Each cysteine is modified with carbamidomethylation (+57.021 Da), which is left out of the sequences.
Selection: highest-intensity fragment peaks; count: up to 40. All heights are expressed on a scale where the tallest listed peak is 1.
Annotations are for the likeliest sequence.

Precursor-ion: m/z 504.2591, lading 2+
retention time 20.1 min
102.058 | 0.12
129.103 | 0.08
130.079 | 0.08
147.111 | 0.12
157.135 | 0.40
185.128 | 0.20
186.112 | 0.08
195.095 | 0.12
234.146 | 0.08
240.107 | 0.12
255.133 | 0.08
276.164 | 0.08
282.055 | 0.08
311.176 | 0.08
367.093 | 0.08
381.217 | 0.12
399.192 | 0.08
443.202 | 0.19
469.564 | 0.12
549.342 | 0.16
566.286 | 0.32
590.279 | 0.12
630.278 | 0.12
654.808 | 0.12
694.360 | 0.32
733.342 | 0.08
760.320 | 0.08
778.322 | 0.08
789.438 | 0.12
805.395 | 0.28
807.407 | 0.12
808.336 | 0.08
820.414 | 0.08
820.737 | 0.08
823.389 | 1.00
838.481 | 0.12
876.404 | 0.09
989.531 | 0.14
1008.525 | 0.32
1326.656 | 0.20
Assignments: 129.103 is y1-H2O; 147.111 is y1; 157.135 is a2; 185.128 is b2; 234.146 is y2; 381.217 is y3; 566.286 is y5; 694.360 is y6; 805.395 is y7-H2O; 823.389 is y7
Ranking: {"AIEQANFSK": 0.99}
Modifications: none
Calculated mass: 1006.5084 Da
Precursor mass error: -4.7 ppm
Backbone bonds with an ion: 6 of 8
Measured neutral mass: 1006.504 Da
Residues whose order the peaks leave open: A1-I2, A5-N6

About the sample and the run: The enzyme used for digestion was trypsin.